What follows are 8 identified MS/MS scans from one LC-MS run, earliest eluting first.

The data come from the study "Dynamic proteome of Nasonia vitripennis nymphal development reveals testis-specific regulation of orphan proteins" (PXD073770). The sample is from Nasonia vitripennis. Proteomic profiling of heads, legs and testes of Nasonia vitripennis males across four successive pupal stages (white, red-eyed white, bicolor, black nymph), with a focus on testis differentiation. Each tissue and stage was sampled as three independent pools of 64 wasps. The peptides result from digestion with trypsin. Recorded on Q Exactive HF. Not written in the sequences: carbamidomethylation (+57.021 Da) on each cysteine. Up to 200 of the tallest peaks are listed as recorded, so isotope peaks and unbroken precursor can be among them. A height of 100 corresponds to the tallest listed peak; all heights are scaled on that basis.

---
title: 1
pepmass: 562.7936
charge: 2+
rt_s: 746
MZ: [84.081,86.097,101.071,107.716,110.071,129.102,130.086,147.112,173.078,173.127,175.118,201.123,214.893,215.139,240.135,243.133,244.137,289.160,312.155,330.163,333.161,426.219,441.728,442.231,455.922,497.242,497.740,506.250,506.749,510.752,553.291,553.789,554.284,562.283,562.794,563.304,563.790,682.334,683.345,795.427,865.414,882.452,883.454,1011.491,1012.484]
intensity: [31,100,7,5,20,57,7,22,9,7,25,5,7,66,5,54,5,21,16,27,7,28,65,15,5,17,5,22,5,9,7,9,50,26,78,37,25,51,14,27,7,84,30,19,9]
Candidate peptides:
1. IESLQQHNR (0.99)
Matched intensity: 77%; Source protein: Coiled-coil domain-containing protein 6 (A0A7M7Q5J5); Location: 36-44; Taxon: Nasonia vitripennis
Peak annotations: imm. L/I = 86.097 | y(7) = 882.452 | parent²⁺ = 562.794 | a(2) = 215.139 | y(7)²⁺ = 441.728 | b(2) = 243.133 | y(5) = 682.334 | y(4) = 554.284 | y(7) iso1 = 883.454 | y(3) = 426.219 | y(6) = 795.427 | b(3) = 330.163 | y(1) = 175.118 | y(8)²⁺ = 506.250 | y(2) = 289.160 | imm. H = 110.071 | y(8) = 1011.491 | y(8)-H2O²⁺ = 497.242 | b(3)-H2O = 312.155 | y(7)²⁺ iso1 = 442.231 | parent-H2O²⁺ = 553.789 | b(5)-H2O = 553.291 | y(5)-NH3²⁺ = 333.161 | internal SL-CO = 173.127 | y(7)-NH3 = 865.414 | imm. Q = 101.071 | internal SL = 201.123 | y(8)²⁺ iso1 = 506.749 | y(8)-H2O²⁺ iso1 = 497.740 | b(2) iso1 = 244.137

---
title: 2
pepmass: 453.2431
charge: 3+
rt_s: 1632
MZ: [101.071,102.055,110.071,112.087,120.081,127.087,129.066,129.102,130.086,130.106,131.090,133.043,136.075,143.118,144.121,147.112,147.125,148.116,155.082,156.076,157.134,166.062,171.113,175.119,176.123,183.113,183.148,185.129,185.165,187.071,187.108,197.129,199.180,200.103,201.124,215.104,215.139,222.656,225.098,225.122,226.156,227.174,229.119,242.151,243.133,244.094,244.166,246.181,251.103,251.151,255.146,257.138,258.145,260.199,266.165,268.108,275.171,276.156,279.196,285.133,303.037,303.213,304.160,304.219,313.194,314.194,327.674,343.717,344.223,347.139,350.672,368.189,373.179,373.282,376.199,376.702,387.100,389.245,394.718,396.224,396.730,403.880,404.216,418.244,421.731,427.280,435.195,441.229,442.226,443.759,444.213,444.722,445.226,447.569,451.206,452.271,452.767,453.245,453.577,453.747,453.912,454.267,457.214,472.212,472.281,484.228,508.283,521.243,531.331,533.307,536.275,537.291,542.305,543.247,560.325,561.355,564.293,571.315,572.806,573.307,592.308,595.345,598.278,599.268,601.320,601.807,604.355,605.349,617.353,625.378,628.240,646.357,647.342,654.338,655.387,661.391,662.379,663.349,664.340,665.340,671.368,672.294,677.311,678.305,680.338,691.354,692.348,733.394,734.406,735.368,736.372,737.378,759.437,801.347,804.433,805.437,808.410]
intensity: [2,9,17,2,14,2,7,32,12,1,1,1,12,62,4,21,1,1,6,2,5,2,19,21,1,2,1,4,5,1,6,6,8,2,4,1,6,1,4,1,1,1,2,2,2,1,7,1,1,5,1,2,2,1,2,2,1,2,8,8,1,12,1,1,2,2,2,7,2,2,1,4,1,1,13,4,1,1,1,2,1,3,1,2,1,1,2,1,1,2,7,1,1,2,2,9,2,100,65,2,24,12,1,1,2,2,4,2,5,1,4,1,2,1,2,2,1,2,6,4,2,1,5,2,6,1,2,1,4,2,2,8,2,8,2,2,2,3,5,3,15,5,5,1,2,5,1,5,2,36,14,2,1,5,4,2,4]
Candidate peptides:
1. FHGAANLDLDKR via the M+1 peak (0.85)
Matched intensity: 12%
Peak annotations: y(1) = 175.119 | imm. H = 110.071 | imm. F = 120.081 | y(2) = 303.213 | y(5) = 646.357 | b(2) = 285.133 | y(4) = 531.331 | b(6) = 598.278 | y(9)²⁺ = 508.283 | y(11)³⁺ = 403.880 | y(3) = 418.244 | y(4)²⁺ = 266.165 | a(2) = 257.138 | b(5) = 484.228 | imm. R-NH3 = 112.087 | y(6) = 759.437 | y(11)³⁺ iso1 = 404.216 | y(1) iso1 = 176.123 | y(2) iso1 = 304.219

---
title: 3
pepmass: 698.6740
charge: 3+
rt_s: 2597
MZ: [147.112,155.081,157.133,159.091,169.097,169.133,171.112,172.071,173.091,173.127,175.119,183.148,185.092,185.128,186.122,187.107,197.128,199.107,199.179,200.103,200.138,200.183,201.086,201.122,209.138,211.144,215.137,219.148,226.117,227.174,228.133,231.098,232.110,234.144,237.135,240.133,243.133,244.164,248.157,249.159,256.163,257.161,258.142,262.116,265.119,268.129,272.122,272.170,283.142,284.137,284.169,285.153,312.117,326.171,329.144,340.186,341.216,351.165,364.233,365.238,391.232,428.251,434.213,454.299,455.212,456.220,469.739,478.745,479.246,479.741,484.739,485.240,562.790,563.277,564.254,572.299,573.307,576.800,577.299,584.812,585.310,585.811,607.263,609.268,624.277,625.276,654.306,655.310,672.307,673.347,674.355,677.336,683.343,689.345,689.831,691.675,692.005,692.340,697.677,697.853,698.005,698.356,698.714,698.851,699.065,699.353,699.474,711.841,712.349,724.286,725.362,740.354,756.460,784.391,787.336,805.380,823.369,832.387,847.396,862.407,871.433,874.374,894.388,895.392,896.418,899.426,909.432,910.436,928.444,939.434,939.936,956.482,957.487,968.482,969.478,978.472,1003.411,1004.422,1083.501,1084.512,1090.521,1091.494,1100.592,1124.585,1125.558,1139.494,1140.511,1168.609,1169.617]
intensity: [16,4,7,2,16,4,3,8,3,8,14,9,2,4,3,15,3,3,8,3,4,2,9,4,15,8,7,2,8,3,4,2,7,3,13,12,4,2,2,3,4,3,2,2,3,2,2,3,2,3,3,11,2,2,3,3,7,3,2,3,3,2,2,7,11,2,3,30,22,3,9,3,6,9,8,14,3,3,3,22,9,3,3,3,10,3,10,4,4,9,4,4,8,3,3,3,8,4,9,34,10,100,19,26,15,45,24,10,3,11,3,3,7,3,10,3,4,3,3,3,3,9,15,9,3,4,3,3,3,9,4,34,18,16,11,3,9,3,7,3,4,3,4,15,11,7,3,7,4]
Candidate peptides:
1. QAEIETPLEDPSTGDQVHK (0.90)
Matched intensity: 12%; Source protein: V-type proton ATPase subunit a (100116803, A0A7M7H6T3); Location: 209-227; Taxon: Nasonia vitripennis
Peak annotations: y(9) = 968.482 | y(1) = 147.112 | y(9) iso1 = 969.478 | y(13)²⁺ = 711.841 | b(6)-H2O = 654.306 | y(9)²⁺ = 484.739 | y(17)-NH3²⁺ = 939.434 | y(6) = 683.343 | y(10) = 1083.501 | b(6)-H2O iso1 = 655.310 | b(6) = 672.307 | y(17)-NH3²⁺ iso1 = 939.936 | y(7) = 784.391 | b(3) = 329.144 | y(9)²⁺ iso1 = 485.240 | y(8) = 871.433 | y(10) iso1 = 1084.512 | y(2) = 284.169 | y(13)²⁺ iso1 = 712.349 | b(2) = 200.103 | b(3)-NH3 = 312.117

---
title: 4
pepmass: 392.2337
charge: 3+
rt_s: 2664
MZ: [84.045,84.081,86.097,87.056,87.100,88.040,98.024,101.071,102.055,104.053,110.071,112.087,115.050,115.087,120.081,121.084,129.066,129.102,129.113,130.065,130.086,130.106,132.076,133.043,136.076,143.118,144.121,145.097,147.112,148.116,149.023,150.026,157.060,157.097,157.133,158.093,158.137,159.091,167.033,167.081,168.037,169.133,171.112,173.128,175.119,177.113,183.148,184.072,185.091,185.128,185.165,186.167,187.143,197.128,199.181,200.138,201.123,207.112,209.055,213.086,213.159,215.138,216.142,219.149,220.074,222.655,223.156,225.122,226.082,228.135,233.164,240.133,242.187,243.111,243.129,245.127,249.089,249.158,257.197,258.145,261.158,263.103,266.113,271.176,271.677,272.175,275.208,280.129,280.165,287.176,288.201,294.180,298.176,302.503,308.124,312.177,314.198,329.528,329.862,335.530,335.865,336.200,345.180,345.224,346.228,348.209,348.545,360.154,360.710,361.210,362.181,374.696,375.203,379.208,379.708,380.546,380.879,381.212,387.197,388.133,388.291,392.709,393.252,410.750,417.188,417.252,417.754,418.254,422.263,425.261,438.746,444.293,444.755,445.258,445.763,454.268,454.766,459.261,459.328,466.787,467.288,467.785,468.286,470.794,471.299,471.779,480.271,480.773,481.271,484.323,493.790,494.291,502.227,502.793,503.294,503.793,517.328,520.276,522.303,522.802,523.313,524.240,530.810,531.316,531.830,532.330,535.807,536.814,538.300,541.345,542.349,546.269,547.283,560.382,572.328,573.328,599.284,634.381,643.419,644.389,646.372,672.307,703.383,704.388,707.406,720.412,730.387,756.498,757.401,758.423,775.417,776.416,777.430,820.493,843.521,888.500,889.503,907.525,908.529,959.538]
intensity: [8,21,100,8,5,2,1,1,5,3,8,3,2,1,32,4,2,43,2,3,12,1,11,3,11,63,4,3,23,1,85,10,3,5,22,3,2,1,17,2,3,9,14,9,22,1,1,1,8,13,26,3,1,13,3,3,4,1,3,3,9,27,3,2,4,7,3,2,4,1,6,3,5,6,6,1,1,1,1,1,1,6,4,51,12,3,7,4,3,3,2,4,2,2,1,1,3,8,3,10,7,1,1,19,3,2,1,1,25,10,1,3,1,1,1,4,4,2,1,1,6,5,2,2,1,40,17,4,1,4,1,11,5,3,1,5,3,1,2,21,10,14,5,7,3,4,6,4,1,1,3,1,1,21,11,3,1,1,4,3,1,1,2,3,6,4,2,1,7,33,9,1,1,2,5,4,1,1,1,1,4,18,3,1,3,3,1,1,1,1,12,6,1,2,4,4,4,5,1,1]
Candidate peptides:
1. GLPSLM[Oxidation]TALKK (0.99)
Matched intensity: 29%; Source protein: W2 domain-containing protein (100115368, A0A7M7LUF7); Location: 200-210; Taxon: Nasonia vitripennis
Peak annotations: imm. L/I = 86.097 | a(2) = 143.118 | y(1)-H2O = 129.102 | y(1) = 147.112 | imm. K-NH3 = 84.081 | y(9)²⁺ = 502.793 | b(2) = 171.112 | y(1)-NH3 = 130.086 | y(9)²⁺ iso1 = 503.294 | y(9)³⁺ = 335.530 | y(9)-CH4SO²⁺ = 470.794 | y(9)³⁺ iso1 = 335.865 | y(2) = 275.208 | y(3) = 388.291 | y(8)²⁺ = 454.268 | y(8) = 907.525 | imm. L/I iso1 = 87.100 | a(2) iso1 = 144.121 | y(9)²⁺ iso2 = 503.793 | y(8)²⁺ iso1 = 454.766 | y(5)-NH3²⁺ = 272.175 | imm. M = 104.053 | y(9)-CH4SO²⁺ iso1 = 471.299 | internal LPS-H2O = 280.165 | y(6) = 707.406 | y(9)-H2O²⁺ = 493.790 | y(4) = 459.328 | y(7) = 820.493 | y(7)²⁺ = 410.750 | internal LPS = 298.176 | y(8) iso1 = 908.529 | y(9)³⁺ iso2 = 336.200 | y(2)-H2O = 257.197 | y(7)-CH4SO = 756.498 | y(9)-H2O²⁺ iso1 = 494.291 | y(1) iso1 = 148.116

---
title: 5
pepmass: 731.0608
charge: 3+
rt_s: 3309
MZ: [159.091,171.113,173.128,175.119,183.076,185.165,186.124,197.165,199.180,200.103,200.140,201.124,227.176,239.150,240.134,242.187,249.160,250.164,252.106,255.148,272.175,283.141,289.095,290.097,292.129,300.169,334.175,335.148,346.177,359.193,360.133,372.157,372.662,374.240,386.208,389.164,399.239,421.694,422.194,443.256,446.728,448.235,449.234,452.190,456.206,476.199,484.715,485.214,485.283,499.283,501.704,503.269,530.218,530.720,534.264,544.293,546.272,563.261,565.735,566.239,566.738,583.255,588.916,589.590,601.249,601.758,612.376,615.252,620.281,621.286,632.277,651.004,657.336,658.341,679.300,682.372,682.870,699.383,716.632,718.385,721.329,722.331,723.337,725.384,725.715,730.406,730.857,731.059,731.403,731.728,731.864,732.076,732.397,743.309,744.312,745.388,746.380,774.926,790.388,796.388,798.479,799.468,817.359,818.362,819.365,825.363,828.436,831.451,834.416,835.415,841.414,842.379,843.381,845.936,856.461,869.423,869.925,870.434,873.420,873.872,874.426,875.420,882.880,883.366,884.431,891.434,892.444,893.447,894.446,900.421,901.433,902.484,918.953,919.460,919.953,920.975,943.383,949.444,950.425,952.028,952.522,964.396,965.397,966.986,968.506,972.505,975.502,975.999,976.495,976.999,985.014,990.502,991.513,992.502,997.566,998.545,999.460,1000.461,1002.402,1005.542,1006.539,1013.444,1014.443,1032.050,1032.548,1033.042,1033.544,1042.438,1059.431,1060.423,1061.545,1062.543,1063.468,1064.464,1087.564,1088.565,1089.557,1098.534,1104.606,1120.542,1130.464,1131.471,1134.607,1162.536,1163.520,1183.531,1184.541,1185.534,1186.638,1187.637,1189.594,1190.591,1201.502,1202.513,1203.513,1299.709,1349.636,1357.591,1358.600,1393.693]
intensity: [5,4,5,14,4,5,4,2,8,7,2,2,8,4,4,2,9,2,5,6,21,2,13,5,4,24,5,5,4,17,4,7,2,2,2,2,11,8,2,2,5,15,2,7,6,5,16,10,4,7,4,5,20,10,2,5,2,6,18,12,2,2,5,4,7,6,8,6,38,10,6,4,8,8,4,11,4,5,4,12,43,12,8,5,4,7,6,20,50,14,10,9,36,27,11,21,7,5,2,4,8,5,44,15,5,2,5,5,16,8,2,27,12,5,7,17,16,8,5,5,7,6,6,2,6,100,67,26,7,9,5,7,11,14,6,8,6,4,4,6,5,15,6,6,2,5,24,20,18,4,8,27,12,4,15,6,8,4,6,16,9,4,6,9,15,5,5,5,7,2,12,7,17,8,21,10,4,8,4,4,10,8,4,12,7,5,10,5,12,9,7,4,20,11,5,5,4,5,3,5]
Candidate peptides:
1. KQEIISVSSDVLFSNGKPDK (0.90)
Matched intensity: 14%; Source protein: Apolipophorins (100120378, A0A7M7G5E8); Location: 910-929; Taxon: Nasonia vitripennis
Peak annotations: y(7) = 745.388 | b(10) = 1087.564 | parent³⁺ = 731.059 | y(3) = 359.193 | y(9) = 1005.542 | y(19)²⁺ iso1 = 1032.548 | b(11) = 1186.638 | b(6)-NH3 = 682.372 | b(10) iso1 = 1088.565 | y(9) iso1 = 1006.539 | b(11) iso1 = 1187.637 | y(19)²⁺ = 1032.050 | b(7) = 798.479 | b(5) = 612.376 | b(4) = 499.283 | y(8)-H2O = 874.426 | y(13) = 1393.693 | b(10)²⁺ = 544.293 | parent-NH3³⁺ = 725.384 | y(19)²⁺ iso3 = 1033.544 | y(19)²⁺ iso2 = 1033.042 | y(8)²⁺ = 446.728 | b(12) = 1299.709 | y(9)²⁺ = 503.269 | b(2)-NH3 = 240.134 | b(2)-H2O = 239.150 | parent-NH3³⁺ iso1 = 725.715 | y(10) = 1104.606 | b(8)²⁺ = 443.256 | b(3) = 386.208
Likely also present: NHAEYQVCGAAVGLTGDICR (3+, m/z 731.01): y(1) = 175.119 | y(2) = 335.148 | y(3) = 448.235 | b(4) = 452.190 | y(4) = 563.261 | b(5) = 615.252 | y(5) = 620.281 | y(6) = 721.329 | b(6) = 743.309 | y(7) = 834.416 | b(7) = 842.379 | y(8) = 891.434 | y(9) = 990.502 | b(9) = 1059.431 | y(10) = 1061.545 | b(11) = 1201.502 | y(13) = 1349.636 | b(13) = 1357.591

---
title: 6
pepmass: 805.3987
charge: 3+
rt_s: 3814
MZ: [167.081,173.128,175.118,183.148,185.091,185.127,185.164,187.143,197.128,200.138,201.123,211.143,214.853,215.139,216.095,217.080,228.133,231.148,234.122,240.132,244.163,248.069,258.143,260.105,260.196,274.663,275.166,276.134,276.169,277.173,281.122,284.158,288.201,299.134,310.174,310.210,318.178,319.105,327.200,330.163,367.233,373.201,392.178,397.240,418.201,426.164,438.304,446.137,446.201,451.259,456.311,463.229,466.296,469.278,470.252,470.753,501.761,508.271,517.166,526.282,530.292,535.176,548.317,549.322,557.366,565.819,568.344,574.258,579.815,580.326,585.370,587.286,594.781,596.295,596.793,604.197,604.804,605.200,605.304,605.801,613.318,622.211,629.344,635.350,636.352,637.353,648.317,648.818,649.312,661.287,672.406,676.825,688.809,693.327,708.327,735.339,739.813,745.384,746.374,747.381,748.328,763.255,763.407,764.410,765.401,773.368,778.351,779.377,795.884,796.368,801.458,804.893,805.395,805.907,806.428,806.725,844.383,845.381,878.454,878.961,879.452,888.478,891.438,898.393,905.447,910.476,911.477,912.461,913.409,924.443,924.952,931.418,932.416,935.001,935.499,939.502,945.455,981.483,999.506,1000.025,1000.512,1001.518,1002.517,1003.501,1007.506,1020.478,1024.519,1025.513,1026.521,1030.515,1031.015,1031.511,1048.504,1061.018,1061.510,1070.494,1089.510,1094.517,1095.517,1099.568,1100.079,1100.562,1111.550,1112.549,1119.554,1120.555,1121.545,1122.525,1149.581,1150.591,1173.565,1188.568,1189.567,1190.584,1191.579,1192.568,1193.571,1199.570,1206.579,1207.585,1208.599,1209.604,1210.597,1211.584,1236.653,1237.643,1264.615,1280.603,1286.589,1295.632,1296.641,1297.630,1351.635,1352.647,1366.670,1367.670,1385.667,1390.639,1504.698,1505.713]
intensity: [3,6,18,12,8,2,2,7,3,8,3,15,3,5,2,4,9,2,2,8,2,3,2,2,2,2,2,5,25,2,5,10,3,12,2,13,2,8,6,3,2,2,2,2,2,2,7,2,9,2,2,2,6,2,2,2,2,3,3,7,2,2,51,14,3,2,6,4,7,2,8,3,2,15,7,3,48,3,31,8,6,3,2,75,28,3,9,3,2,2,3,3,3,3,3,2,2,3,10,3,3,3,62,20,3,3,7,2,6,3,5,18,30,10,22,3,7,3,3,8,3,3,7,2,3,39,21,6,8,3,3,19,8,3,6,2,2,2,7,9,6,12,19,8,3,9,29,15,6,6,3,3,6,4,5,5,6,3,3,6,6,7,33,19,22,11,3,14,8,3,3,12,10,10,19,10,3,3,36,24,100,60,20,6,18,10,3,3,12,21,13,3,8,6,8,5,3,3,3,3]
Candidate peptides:
1. FKPLVSESCASPSNFQSPYLR (0.99)
Matched intensity: 63%
Peak annotations: y(10) = 1208.599 | y(5) = 635.350 | y(6) = 763.407 | y(10) iso1 = 1209.604 | y(4) = 548.317 | y(10)²⁺ = 604.804 | y(7) = 910.476 | b(11) = 1206.579 | y(9) = 1111.550 | y(10)²⁺ iso1 = 605.304 | parent³⁺ = 805.395 | y(8) = 1024.519 | y(5) iso1 = 636.352 | b(2) = 276.169 | parent²⁺ = 1207.585 | b(10) = 1119.554 | y(11) = 1295.632 | y(7) iso1 = 911.477 | y(6) iso1 = 764.410 | y(10)-NH3 = 1191.579 | y(9) iso1 = 1112.549 | y(1) = 175.118 | y(10)-NH3²⁺ = 596.295 | internal PL = 211.143 | y(4) iso1 = 549.322 | y(11) iso1 = 1296.641 | internal PLV = 310.210 | internal PSN = 299.134 | b(12)-NH3 = 1286.589 | b(11)-H2O = 1188.568 | internal PL-CO = 183.148 | b(10) iso1 = 1120.555 | b(11)-H2O iso1 = 1189.567 | y(6)-NH3 = 746.374 | internal PSNF = 446.201 | y(11)²⁺ = 648.317 | y(10)²⁺ iso2 = 605.801 | internal SP = 185.091 | internal SCA = 319.105 | y(12) = 1366.670 | b(5) = 585.370 | internal KPLV = 438.304 | internal PLVSE = 526.282 | y(10)-NH3²⁺ iso1 = 596.793 | internal PLVSES = 613.318 | b(9) = 1048.504 | b(5)-NH3 = 568.344 | y(12) iso1 = 1367.670 | internal PSN-H2O = 281.122 | internal FQ = 276.134 | internal SE = 217.080 | internal PSNFQ = 574.258 | y(2) = 288.201 | b(14) = 1504.698 | y(9)-NH3 = 1094.517 | y(5) iso2 = 637.353 | internal SC = 248.069 | b(14) iso1 = 1505.713 | y(6)-NH3 iso1 = 747.381 | b(6) = 672.406 | y(11)²⁺ iso1 = 648.818 | internal SP-H2O = 167.081 | y(9)-NH3 iso1 = 1095.517 | b(8) = 888.478 | y(3) = 451.259 | b(4)-NH3 = 469.278 | internal PLVS = 397.240 | b(2) iso1 = 277.173 | y(4)²⁺ = 274.663 | internal PSNFQS = 661.287 | b(11)-H2O²⁺ = 594.781 | y(6)-H2O²⁺ = 373.201 | internal QS = 216.095 | y(5)²⁺ = 318.178

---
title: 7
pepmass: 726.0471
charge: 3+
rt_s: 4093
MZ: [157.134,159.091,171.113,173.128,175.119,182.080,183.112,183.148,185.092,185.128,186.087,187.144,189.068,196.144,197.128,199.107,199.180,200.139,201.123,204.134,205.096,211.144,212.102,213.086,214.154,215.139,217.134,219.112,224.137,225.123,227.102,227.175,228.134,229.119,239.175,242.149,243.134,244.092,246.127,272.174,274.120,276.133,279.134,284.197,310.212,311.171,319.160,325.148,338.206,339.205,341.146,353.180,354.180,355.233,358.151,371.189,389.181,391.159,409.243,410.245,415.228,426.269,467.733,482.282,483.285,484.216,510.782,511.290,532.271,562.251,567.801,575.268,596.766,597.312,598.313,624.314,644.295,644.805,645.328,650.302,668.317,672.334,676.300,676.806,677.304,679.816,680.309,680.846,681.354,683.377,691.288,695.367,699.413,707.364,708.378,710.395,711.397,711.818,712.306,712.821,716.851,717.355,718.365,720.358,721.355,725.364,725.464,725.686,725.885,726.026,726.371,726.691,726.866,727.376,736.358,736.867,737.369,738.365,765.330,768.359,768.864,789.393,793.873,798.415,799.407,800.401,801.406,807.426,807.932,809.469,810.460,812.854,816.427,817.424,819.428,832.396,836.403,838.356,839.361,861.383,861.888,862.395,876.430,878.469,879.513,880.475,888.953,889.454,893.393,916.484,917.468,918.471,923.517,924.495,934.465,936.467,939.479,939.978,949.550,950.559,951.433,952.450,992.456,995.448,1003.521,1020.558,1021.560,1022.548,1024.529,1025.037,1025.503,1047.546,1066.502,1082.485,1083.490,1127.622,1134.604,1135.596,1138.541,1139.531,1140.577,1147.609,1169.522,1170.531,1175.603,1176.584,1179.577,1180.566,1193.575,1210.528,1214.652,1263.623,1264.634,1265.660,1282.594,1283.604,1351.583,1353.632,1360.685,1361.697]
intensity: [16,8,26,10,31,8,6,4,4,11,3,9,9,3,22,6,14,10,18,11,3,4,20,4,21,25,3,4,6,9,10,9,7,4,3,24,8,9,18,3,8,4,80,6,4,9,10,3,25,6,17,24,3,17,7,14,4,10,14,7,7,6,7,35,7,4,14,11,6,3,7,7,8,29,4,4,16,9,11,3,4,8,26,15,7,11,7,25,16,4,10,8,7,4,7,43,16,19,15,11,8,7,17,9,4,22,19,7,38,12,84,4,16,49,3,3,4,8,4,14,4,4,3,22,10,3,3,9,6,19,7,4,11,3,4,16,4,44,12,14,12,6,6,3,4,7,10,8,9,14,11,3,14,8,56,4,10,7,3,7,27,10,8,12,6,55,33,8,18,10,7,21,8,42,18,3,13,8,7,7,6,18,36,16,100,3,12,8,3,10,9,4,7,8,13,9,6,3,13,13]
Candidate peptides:
1. QLLAFQDPENPNVIDGHIR (0.90)
Matched intensity: 27%; Source protein: RNB domain-containing protein (100122391, A0A7M7HER5); Location: 256-274; Taxon: Nasonia vitripennis
Peak annotations: y(9) = 1020.558 | y(6) = 710.395 | y(4) = 482.282 | y(9) iso1 = 1021.560 | y(1) = 175.119 | y(5) = 597.312 | b(3)-NH3 = 338.206 | y(12)²⁺ = 680.846 | b(2) = 242.149 | b(7)-H2O = 798.415 | a(2) = 214.154 | y(7) = 809.469 | y(18)²⁺ = 1024.529 | internal QDP = 341.146 | b(3) = 355.233 | y(12)²⁺ iso1 = 681.354 | y(6) iso1 = 711.397 | y(8) = 923.517 | y(9)²⁺ = 510.782 | b(4)-NH3 = 409.243 | y(12) iso1 = 1361.697 | y(10) = 1134.604 | y(12) = 1360.685 | b(7) = 816.427 | y(18)²⁺ iso1 = 1025.037 | b(7)-NH3 = 799.407 | internal FQD = 391.159 | b(2)-NH3 = 225.123 | parent-NH3³⁺ = 720.358 | internal PNV = 311.171 | y(12)-NH3²⁺ = 672.334 | y(13)²⁺ = 738.365 | b(10)-NH3 = 1139.531 | b(4)-NH3 iso1 = 410.245 | y(10)²⁺ = 567.801 | y(4) iso1 = 483.285 | b(10)-H2O = 1138.541 | b(9)-NH3 = 1025.503 | b(4) = 426.269 | y(9)-NH3 = 1003.521 | b(2)-H2O = 224.137 | y(5) iso1 = 598.313 | b(6)-H2O = 683.377 | b(7) iso1 = 817.424 | y(14)-NH3²⁺ = 793.873

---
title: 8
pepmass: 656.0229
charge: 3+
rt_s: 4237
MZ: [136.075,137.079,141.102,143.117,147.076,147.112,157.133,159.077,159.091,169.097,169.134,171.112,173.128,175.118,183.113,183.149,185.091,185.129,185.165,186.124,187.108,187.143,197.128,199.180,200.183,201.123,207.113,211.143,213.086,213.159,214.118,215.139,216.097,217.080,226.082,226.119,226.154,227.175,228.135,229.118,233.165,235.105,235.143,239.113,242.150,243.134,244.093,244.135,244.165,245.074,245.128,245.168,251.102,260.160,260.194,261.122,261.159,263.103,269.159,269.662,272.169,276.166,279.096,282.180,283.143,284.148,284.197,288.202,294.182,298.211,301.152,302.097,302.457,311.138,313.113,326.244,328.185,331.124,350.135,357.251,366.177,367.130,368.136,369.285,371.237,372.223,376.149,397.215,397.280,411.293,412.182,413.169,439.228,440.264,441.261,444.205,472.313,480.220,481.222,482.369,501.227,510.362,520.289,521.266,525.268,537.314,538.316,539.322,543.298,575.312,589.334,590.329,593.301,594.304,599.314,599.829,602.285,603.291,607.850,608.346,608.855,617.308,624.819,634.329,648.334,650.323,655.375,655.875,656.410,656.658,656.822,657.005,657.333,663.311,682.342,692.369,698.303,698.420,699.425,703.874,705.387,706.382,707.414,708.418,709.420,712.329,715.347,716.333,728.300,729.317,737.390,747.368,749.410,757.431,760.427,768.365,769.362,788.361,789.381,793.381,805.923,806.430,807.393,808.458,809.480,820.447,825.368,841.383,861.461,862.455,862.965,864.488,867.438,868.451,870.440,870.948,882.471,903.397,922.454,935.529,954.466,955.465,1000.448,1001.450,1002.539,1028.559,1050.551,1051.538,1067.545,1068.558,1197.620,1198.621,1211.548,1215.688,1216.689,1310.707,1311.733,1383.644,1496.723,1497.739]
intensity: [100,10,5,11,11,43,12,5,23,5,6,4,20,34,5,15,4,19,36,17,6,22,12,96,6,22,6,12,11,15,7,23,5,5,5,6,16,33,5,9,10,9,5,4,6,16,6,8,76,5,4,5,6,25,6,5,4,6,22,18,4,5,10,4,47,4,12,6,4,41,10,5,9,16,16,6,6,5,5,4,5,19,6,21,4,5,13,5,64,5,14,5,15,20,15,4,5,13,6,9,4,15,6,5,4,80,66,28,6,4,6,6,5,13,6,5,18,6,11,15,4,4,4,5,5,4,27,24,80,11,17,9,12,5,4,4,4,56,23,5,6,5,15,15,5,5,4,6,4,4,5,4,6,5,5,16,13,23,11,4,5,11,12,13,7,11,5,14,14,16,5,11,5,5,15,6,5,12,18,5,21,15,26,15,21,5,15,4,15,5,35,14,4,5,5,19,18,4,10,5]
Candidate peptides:
1. IIENSVIFDAHQELLPK (0.90)
Matched intensity: 17%; Source protein: Large ribosomal subunit protein mL37 (100120662, A0A7M6UN81); Location: 139-155; Taxon: Nasonia vitripennis
Peak annotations: a(2) = 199.180 | y(2) = 244.165 | y(1) = 147.112 | y(10) = 1197.620 | b(2) = 227.175 | y(11) = 1310.707 | internal ENS-H2O = 313.113 | y(2)-H2O = 226.154 | y(15)²⁺ = 870.440 | y(9) = 1050.551 | y(10) iso1 = 1198.621 | y(7) = 864.488 | b(13) = 1496.723 | a(2) iso1 = 200.183 | y(10)²⁺ = 599.314 | y(12)²⁺ = 705.387 | y(15)²⁺ iso1 = 870.948 | y(8) = 935.529 | internal ENS = 331.124 | y(2) iso1 = 245.168 | b(13) iso1 = 1497.739 | y(14)²⁺ = 805.923 | y(3) = 357.251 | internal IENS = 444.205